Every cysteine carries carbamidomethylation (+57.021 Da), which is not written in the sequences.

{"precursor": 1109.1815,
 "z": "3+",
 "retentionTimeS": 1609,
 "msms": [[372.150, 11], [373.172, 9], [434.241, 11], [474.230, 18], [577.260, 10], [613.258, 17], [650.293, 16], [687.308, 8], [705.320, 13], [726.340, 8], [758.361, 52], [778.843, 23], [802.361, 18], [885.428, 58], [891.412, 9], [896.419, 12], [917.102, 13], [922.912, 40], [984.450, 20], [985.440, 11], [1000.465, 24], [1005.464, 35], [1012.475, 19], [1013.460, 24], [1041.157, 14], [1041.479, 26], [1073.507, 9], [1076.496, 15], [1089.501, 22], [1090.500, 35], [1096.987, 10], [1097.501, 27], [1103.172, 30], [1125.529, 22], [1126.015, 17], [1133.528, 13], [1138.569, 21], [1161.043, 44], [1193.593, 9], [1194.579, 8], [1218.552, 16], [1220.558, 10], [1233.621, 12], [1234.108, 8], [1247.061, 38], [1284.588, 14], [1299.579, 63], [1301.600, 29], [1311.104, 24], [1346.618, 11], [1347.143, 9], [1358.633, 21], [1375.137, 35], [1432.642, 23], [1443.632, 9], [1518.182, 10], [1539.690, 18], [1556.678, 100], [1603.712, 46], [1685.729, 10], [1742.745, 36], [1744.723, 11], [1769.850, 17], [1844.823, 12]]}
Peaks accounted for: int ENGA (372.15), int SGLD (373.17), b6+ (577.26), y13++ (650.29), b8-H2O+ (687.31), b8+ (705.32), y7+ (758.36), y16++ (778.84), b20++ (885.43), y20++ (984.45), y10+ (1000.47), b11+ (1005.46), b12+ (1076.50), b25-NH3++ (1090.50), precursor-H2O+++ (1103.17), b13+ (1133.53), y25++ (1161.04), y26++ (1218.55), b27++ (1220.56), y27++ (1247.06), b29++ (1284.59), y13+ (1299.58), y28++ (1311.10), y29++ (1346.62), b16+ (1358.63), y30++ (1375.14), y31++ (1432.64), y15+ (1443.63), y16+ (1556.68), y17+ (1685.73), y18+ (1742.75), b20+ (1769.85)
Sequence: GFSGLDGAKGDAGPAGPKGEP(+15.99)GSP(+15.99)GENGAP(+15.99)GQMGPR 0.65

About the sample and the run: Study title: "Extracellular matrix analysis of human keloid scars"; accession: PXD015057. The sample was taken from Homo sapiens. Experimental condition: material: dermis (de-epithelialized skin); extract: 4 M guanidine hydrochloride (integral ECM fraction). Peptides were generated by digestion with trypsin. Instrument used: Q Exactive.